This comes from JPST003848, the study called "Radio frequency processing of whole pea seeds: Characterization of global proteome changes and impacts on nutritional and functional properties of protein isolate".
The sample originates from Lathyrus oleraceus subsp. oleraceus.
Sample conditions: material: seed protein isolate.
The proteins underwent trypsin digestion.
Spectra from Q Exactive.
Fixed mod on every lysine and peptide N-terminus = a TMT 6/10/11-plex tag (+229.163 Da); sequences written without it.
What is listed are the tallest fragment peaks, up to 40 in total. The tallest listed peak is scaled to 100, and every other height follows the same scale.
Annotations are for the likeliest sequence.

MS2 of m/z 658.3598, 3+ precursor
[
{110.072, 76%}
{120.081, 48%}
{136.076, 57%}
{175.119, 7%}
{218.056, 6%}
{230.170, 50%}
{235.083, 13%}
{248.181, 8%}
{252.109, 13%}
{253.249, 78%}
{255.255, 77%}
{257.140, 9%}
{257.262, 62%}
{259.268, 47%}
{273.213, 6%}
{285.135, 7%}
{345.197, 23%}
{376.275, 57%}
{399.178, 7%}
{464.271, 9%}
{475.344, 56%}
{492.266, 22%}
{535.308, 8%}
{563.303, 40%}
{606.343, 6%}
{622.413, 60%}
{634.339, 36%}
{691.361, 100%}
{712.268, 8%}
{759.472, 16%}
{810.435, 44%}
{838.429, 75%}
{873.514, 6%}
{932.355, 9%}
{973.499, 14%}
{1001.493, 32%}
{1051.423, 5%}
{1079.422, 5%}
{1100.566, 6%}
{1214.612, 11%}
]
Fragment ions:
376.275: y1+ +K
475.344: y2+ +V
622.413: y3+ +F
759.472: y4+ +H
873.514: y5+ +N
345.197: b1+ +D
492.266: b2+ +F
563.303: b3+ +A
634.339: b4+ +A
691.361: b5+ +G
838.429: b6+ +F
1001.493: b7+ +Y
1100.566: b8+ +V
1214.612: b9+ +N
464.271: a2+
535.308: a3+
606.343: a4+
810.435: a6+
973.499: a7+
252.109: internal-NH
257.140: internal-HF-CO
285.135: internal-HF
399.178: internal-NHF
110.072: Imm-H
120.081: Imm-F
136.076: Imm-Y
230.170: cleaved tag
Peptide: DFAAGFYVNHFVK 0.99
Modifications: only the fixed ones | Formula: C90[13C]8H139N19[15N]2O22 | Theoretical neutral mass: 1972.0613 Da | Error: -1.9 ppm | Backbone bonds with an ion: 12 of 12 | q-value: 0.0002 | From protein: 3-hydroxyisobutyrate dehydrogenase-like 1, mitochondrial (KIW84_070474, A0A9D4VGU5) | Precursor neutral mass: 1972.058 Da